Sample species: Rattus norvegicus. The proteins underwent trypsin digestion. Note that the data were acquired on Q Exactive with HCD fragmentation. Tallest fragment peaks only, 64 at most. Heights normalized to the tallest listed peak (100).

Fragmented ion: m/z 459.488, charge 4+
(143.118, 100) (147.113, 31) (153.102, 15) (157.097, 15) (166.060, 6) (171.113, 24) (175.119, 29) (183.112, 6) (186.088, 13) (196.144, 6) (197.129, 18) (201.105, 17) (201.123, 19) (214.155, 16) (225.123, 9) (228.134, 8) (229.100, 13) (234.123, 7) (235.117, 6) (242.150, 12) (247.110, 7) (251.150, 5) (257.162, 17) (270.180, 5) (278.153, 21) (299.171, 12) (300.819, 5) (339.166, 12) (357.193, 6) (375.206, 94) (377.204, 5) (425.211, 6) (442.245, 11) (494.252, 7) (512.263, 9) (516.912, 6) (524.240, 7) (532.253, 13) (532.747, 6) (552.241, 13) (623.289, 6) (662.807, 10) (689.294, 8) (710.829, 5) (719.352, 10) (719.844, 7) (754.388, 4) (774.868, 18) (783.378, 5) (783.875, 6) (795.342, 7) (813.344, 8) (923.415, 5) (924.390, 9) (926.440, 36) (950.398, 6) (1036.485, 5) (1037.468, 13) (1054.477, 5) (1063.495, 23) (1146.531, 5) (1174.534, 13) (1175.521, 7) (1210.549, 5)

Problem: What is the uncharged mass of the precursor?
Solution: Computed: 1833.923 Da. Method: (m/z − 1.00728) × 4.

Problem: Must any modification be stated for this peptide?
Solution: No reportable modification.

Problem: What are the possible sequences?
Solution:
1. VGLQINFHGDELHPMK, probability 99%

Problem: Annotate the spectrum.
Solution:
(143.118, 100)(unknown) (147.113, 31)(y1+) (153.102, 15)(unknown) (157.097, 15)(b2+) (166.060, 6)(unknown) (171.113, 24)(unknown) (175.119, 29)(unknown) (183.112, 6)(unknown) (186.088, 13)(unknown) (196.144, 6)(unknown) (197.129, 18)(unknown) (201.105, 17)(unknown) (201.123, 19)(unknown) (214.155, 16)(unknown) (225.123, 9)(unknown) (228.134, 8)(unknown) (229.100, 13)(unknown) (234.123, 7)(unknown) (235.117, 6)(unknown) (242.150, 12)(unknown) (247.110, 7)(unknown) (251.150, 5)(unknown) (257.162, 17)(unknown) (270.180, 5)(b3+) (278.153, 21)(y2+) (299.171, 12)(int GLQ) (300.819, 5)(unknown) (339.166, 12)(unknown) (357.193, 6)(y3-H2O+) (375.206, 94)(y3+) (377.204, 5)(unknown) (425.211, 6)(unknown) (442.245, 11)(unknown) (494.252, 7)(y4-H2O+) (512.263, 9)(y4+) (516.912, 6)(unknown) (524.240, 7)(unknown) (532.253, 13)(y9++) (532.747, 6)(unknown) (552.241, 13)(unknown) (623.289, 6)(unknown) (662.807, 10)(y11++) (689.294, 8)(unknown) (710.829, 5)(y12-NH3++) (719.352, 10)(y12++) (719.844, 7)(unknown) (754.388, 4)(y6+) (774.868, 18)(y13-NH3++) (783.378, 5)(y13++) (783.875, 6)(y13++ M+1) (795.342, 7)(unknown) (813.344, 8)(unknown) (923.415, 5)(unknown) (924.390, 9)(unknown) (926.440, 36)(y8+) (950.398, 6)(unknown) (1036.485, 5)(unknown) (1037.468, 13)(unknown) (1054.477, 5)(unknown) (1063.495, 23)(y9+) (1146.531, 5)(unknown) (1174.534, 13)(unknown) (1175.521, 7)(unknown) (1210.549, 5)(unknown)

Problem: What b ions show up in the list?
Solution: b2 and b3.

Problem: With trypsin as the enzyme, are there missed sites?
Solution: The peptide contains none.

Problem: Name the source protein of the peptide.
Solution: Probable imidazolonepropionase (Amdhd1, D4AAV1), residues 338 to 353 (other genes whose proteins hold it: 1).